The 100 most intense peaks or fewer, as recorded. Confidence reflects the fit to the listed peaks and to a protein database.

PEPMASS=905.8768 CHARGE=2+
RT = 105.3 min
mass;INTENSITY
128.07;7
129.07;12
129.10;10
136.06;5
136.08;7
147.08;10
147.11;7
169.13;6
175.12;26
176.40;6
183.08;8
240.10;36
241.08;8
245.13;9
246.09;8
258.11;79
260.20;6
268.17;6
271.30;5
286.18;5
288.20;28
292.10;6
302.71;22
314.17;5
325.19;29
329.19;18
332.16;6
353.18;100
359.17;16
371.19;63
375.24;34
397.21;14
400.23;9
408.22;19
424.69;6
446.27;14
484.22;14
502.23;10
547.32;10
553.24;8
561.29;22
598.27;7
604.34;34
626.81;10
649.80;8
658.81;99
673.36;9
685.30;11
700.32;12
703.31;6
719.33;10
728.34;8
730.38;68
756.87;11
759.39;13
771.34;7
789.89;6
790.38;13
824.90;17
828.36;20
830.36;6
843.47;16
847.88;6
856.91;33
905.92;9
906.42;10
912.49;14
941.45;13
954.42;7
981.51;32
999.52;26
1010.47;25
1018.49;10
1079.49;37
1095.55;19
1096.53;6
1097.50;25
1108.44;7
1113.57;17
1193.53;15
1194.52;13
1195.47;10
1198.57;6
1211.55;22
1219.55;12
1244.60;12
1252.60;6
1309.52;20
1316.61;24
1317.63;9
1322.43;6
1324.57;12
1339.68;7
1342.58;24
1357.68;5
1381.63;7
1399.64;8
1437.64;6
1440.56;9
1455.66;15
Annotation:
m/z 175.12: y1
m/z 288.20: y2
m/z 375.24: y3
m/z 446.27: y4
m/z 547.32: y5
m/z 604.34: y6
m/z 771.34: y7
m/z 828.36: y8
m/z 941.45: y9
m/z 1108.44: y10
m/z 1195.47: y11
m/z 1309.52: y12
m/z 1440.56: y13
m/z 258.11: b2
m/z 371.19: b3
m/z 502.23: b4
m/z 703.31: b6
m/z 673.36: y7-H3PO4
m/z 730.38: y8-H3PO4
m/z 843.47: y9-H3PO4
m/z 1010.47: y10-H3PO4
m/z 1097.50: y11-H3PO4
m/z 1211.55: y12-H3PO4
m/z 1342.58: y13-H3PO4
m/z 1455.66: y14-H3PO4
m/z 728.34: y14-H3PO4++
m/z 240.10: b2-H2O
m/z 241.08: b2-NH3
m/z 353.18: b3-H2O
m/z 484.22: b4-H2O
m/z 598.27: b5-H2O
m/z 685.30: b6-H2O
m/z 245.13: int. LM
m/z 246.09: int. MN
m/z 359.17: int. LMN
ID: EQLMNSS[Phospho]LGS[Phospho]GTASLR
Posterior probability: 99%
PTMs: phosphorylation on S7 and phosphorylation on S10
Elemental formula: C66H117N21O32P2S
Monoisotopic mass: 1809.7369 Da
Precursor mass error: +1.2 ppm
Matched intensity: 49%
Bond coverage: 14 of 15
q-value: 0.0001
Protein: Disks large homolog 4 (DLG4, P78352)
Protein positions: 409-424
Species: Homo sapiens
Measured neutral mass: 1809.739 Da
Residues the ladder does not order: E1-Q2

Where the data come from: In terms of species, the sample is from Homo sapiens. Conditions of this sample: material: brain tissue, hippocampal formation; clinical group: Alzheimer's disease (Braak stage III-IV); extract: Fe(III)-IMAC phosphopeptide enrichment. Digest: trypsin. MS/MS on Q Exactive HF, fragmentation by HCD.